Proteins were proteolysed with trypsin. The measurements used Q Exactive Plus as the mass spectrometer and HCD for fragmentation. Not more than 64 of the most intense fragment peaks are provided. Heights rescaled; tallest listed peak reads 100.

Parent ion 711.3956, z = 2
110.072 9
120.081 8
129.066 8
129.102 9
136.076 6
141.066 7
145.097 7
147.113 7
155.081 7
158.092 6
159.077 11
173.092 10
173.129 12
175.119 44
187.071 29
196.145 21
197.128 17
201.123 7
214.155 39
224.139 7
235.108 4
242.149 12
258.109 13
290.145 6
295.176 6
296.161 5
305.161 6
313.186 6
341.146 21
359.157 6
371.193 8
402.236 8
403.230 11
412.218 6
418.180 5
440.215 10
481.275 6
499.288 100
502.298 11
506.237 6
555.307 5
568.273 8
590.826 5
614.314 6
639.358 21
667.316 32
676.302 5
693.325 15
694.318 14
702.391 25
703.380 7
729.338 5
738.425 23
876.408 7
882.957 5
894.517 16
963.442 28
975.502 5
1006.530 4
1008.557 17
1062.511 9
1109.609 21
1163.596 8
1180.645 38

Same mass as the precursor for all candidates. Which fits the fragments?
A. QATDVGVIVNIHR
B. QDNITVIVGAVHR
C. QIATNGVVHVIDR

C, QIATNGVVHVIDR. Number of matched b and y ions: 1 for A, 1 for B and 14 for C.

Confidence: high, 99%
Fragment ions:
175.119  y1
214.155  a2
1180.645  y11
702.391  prec-18(2+)
738.425  y6
1109.609  y10
639.358  y5
1008.557  y9
894.517  y8
242.149  b2
403.230  y3
502.298  y4
173.092  internal AT
110.072  H immonium
568.273  b6-17
224.139  b2-18
155.081  internal AT-18
145.097  internal AT-28
313.186  b3
158.092  y1-17
290.145  y2
295.176  b3-18
296.161  b3-17
590.826  y11(2+)
555.307  y10(2+)